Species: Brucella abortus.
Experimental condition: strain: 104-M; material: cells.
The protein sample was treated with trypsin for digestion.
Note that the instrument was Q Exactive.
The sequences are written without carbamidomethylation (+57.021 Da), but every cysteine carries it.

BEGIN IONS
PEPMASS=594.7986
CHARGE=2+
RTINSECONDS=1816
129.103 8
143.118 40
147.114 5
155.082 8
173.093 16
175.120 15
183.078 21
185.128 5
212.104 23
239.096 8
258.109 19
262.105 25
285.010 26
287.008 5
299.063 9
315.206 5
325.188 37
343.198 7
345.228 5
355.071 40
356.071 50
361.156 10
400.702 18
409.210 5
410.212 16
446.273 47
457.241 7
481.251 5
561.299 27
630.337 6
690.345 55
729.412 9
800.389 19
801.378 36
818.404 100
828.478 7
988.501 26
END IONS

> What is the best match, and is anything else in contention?
EAGIQEDTGLR
Chance of being right: 99%

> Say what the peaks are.
173.093	a2
175.120	y1
183.078	b2-H2O
258.109	b3
345.228	y3
400.702	y7-H2O²⁺
446.273	y4
457.241	y8-H2O²⁺
561.299	y5
690.345	y6
800.389	y7-H2O
801.378	y7-NH3
818.404	y7
988.501	y9